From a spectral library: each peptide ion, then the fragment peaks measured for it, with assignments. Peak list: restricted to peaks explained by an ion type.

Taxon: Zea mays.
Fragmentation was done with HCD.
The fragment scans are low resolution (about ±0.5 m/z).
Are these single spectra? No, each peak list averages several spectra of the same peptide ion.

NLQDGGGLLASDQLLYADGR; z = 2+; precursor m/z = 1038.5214
• 136.0   44 Imm-Y
• 175.2   16 y1+
• 200.2   39 a2+
• 228.2   23 b2+
• 232.2   80 y2+
• 339.3   13 b3-NH3+
• 347.3   20 y3+
• 356.2   21 b3+
• 418.3   35 y4+
• 454.3   17 b4-NH3+
• 511.3   28 b5-NH3+
• 581.4   63 y5+
• 582.4   19 y5+ isotope
• 694.4   40 y6+
• 695.4   19 y6+ isotope
• 738.4   18 b8-NH3+
• 807.5   18 y7+
• 850.5   14 b9-H2O+
• 935.6   36 y8+
• 936.6   23 y8+ isotope
• 1050.6   24 y9+
• 1137.7   72 y10+
• 1138.7   51 y10+ isotope
• 1141.7   17 b12+
• 1208.6   100 y11+
• 1209.7   70 y11+ isotope
• 1321.8   63 y12+
• 1322.8   50 y12+ isotope
• 1434.8   16 y13+
• 1435.9   15 y13+ isotope
• 1491.9   19 y14+
• 1605.9   24 y16+
• 1606.9   23 y16+ isotope
• 1721.0   19 y17+
• 1722.0   24 y17+ isotope
Posterior probability: 0.99

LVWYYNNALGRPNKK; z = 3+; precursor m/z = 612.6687
• 486.4   9 y4+
• 499.5   4 y9++
• 719.6   53 y12++
• 724.4   4 b12++
• 795.5   9 y7-NH3+
• 796.6   2 y7-NH3+ isotope
• 812.6   100 y7+ or y13++
• 862.3   8 y14++
• 883.6   11 y8+
• 980.6   3 y9-NH3+
• 997.7   12 y9+
• 1094.7   5 y10-NH3+
Posterior probability: 0.99

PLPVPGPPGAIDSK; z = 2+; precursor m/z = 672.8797
• 147.1   5 y1+
• 183.2   31 a2+
• 211.2   29 b2+
• 234.2   13 y2+
• 308.2   16 b3+
• 349.2   3 y3+
• 379.3   6 a4+
• 392.8   21 y8++
• 407.3   9 b4+
• 469.9   65 y10++
• 567.8   4 y12++
• 590.4   11 y6+
• 591.4   4 y6+ isotope
• 624.5   3 y13++
• 687.5   11 y7+
• 688.5   3 y7+ isotope
• 766.5   3 y8-H2O+
• 784.6   26 y8+
• 785.5   7 y8+ isotope
• 841.5   15 y9+
• 842.6   4 y9+ isotope
• 920.6   7 y10-H2O+
• 938.6   100 y10+
• 939.6   31 y10+ isotope
• 1037.7   3 y11+
• 1134.6   15 y12+
• 1135.7   7 y12+ isotope
Posterior probability: 0.99